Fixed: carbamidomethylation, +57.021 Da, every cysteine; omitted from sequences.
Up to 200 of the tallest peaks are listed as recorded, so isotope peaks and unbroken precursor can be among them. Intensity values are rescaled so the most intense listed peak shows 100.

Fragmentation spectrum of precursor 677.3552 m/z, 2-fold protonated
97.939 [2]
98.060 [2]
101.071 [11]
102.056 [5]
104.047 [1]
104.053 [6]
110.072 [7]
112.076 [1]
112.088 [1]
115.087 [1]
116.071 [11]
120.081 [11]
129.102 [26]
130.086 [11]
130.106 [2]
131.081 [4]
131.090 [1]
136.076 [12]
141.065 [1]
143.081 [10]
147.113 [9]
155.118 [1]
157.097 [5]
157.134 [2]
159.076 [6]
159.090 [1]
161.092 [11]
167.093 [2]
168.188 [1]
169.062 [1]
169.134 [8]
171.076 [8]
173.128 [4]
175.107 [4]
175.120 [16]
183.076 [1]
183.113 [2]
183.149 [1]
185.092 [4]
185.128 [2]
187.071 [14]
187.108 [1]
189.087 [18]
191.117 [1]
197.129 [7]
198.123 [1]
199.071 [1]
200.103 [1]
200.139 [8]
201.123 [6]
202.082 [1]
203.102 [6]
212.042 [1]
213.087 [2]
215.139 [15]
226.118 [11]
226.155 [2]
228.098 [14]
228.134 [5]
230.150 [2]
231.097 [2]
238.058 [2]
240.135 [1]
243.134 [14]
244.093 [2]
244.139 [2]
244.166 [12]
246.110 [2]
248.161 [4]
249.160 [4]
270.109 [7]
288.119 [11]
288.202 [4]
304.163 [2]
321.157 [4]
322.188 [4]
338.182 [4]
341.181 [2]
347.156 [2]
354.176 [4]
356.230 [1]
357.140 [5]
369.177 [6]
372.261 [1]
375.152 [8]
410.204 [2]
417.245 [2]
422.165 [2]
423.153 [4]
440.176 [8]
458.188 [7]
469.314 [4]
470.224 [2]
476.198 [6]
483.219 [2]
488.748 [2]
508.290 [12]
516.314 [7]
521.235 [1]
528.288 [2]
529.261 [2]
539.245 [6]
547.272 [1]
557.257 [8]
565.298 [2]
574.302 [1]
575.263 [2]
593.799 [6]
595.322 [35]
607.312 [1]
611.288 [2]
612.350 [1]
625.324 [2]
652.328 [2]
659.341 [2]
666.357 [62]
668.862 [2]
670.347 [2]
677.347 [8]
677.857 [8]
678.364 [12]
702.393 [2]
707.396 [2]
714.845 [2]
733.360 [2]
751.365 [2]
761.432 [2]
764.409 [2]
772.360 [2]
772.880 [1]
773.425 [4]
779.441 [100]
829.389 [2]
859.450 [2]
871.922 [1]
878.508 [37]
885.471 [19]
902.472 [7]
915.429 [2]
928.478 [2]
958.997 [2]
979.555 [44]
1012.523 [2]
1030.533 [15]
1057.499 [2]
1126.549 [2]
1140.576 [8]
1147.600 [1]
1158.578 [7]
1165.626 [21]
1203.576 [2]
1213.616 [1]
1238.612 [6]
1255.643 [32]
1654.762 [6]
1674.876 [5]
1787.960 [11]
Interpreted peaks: 175.120 y1 +R; 338.182 y2 +Y; 508.290 y4 +GL; 595.322 y5 +S; 666.357 y6 +A; 779.441 y7 +L; 878.508 y8 +V; 979.555 y9 +T; 1165.626 y11 +GE; 189.087 b2 +ST; 246.110 b3 +G; 375.152 b4 +E; 476.198 b5 +T; 575.263 b6 +V; 321.157 y2-NH3; 761.432 y7-H2O; 1147.600 y11-H2O; 574.302 y11-H2O++; 625.324 y12-NH3++; 171.076 b2-H2O; 228.098 b3-H2O; 357.140 b4-H2O; 458.188 b5-H2O; 557.257 b6-H2O; 670.347 b7-H2O; 161.092 a2; 347.156 a4; 547.272 a6; 131.081 int TG-CO; 141.065 int TG-H2O; 157.134 int LA-CO; 159.076 int TG; 169.062 int GE-H2O; 173.128 int TV-CO; 183.113 int TV-H2O; 185.128 int LA; 187.071 int GE; 201.123 int TV; 203.102 int ET-CO; 213.087 int ET-H2O; 231.097 int ET; 270.109 int TGE-H2O; 288.119 int TGE; 102.056 immonium E; 112.088 immonium R-NH3; 136.076 immonium Y
ID: STGETVLASGLYR (prob. 99%)
Modified residues: none | Molecular formula: C58H96N16O21 | Monoisotopic mass: 1352.6936 Da | Error: +1.7 ppm | Intensity explained: 51% | Bonds covered: 10 of 12 | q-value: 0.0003 | Protein match: Mini-chromosome maintenance complex-binding protein (NEMVEDRAFT_v1g160748, A7RN02) | Protein's organism: Nematostella vectensis | Measured neutral mass: 1352.696 Da | Residues whose order the peaks leave open: S1-T2, G10-L11

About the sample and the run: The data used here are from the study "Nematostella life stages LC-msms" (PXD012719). The biological material was derived from Nematostella vectensis. enzyme=trypsin. Source instrument: Q Exactive. Note that fragments of known charge are reported as if singly charged.